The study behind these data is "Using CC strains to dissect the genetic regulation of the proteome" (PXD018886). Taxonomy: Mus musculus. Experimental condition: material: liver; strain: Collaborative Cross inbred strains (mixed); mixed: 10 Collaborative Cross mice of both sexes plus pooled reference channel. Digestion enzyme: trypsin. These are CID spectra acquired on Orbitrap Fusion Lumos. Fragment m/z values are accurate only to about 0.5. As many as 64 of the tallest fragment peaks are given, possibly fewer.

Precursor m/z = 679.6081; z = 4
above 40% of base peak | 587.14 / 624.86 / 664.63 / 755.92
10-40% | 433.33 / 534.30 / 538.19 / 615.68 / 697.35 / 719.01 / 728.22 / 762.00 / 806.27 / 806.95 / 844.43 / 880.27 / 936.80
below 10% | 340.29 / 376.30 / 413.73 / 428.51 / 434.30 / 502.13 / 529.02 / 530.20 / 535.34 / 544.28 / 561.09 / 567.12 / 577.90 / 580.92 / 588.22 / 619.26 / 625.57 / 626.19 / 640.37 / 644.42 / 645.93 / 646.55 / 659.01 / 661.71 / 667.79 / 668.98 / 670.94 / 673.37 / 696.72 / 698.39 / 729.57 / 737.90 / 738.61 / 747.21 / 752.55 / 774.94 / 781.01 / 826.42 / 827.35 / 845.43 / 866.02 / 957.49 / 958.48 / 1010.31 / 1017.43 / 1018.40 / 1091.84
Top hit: [TMT6plex]-ATQWGEDGRPFHFLFYTGK[TMT6plex] - almost certain
Monoisotopic mass: 2714.4011 Da | Share of listed intensity explained: 75% | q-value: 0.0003 | Species: Mus musculus | Order not fixed by the main ion series: A1-D7, G8-R9
Fragment ions: 376.30: y1, 433.33: y2, 434.30: y2 M+1, 534.30: y3, 535.34: y3 M+1, 538.19: b12 3+ or b8 2+, 567.12: y12 3+, 587.14: b13 3+, 615.68: b9 2+, 624.86: b14 3+, 664.63: b10 2+, 697.35: y4, 728.22: b16 3+, 737.90: b11 2+, 762.00: b17 3+, 806.27: b12 2+, 826.42: y5-H2O, 827.35: y5-H2O M+1, 844.43: y5, 845.43: y5 M+1, 880.27: b13 2+, 936.80: b14 2+, 957.49: y6, 958.48: y6 M+1, 1010.31: b15 2+, 1017.43: b7, 1018.40: b7 M+1